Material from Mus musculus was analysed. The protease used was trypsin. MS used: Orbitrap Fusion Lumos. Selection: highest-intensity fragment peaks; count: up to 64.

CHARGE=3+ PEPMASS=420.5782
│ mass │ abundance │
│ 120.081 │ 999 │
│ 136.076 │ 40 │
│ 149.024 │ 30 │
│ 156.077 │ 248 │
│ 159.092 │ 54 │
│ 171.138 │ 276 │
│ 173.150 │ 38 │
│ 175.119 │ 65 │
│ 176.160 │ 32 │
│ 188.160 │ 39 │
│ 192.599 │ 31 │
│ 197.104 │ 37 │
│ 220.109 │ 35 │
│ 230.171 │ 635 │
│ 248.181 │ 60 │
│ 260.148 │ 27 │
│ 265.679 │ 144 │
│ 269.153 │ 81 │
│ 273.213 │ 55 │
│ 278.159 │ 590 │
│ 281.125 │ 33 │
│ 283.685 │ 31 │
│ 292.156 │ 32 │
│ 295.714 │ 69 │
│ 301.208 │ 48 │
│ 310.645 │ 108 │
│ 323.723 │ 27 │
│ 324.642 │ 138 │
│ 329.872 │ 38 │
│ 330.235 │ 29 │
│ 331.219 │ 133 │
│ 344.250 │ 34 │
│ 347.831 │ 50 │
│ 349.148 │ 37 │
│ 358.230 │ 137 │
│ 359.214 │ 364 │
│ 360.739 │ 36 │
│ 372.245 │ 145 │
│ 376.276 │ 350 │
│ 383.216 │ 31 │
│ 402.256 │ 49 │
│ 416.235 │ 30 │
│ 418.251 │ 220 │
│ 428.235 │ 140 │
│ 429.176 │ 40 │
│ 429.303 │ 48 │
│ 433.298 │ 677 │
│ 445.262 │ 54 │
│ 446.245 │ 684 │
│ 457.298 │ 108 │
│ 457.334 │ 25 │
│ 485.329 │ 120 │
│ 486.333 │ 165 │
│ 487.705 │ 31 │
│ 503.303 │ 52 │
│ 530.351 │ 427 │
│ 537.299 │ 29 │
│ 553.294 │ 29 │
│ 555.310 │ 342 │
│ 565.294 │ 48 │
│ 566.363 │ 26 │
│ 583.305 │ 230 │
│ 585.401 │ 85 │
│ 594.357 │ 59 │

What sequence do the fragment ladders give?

Precursor: m/z 420.5782; charge: 3+; neutral mass: 1258.713 Da.

We read the y series from the C-terminus, starting from water plus a proton (19.018):
y1 376.276: +357.258 = K(+229.16)
y2 433.298: +57.022 = G
y3 530.351: +97.053 = P
From the final y ion to the full peptide (MH+): 729.37 = an open gap

b ions, from the N-terminus, starting at a proton (1.007):
b1 359.214: +358.207 = E with the terminal +229.16
b2 446.245: +87.031 = S
b3 583.305: +137.060 = H

Joining the ladders at b 583.305 and y 530.351: 147.07 = F

The peptide in the match is [TMT6plex]-ESHFPGK[TMT6plex], at 1258.708 Da by calculation.

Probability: 0.95
Assignments: 376.276 y1, 433.298 y2, 530.351 y3, 265.679 y3^2, 359.214 b1, 446.245 b2, 583.305 b3, 292.156 b3^2, 428.235 b2-18, 565.294 b3-18, 331.219 a1, 418.251 a2, 555.310 a3, 120.081 F immonium, 230.171 intact tag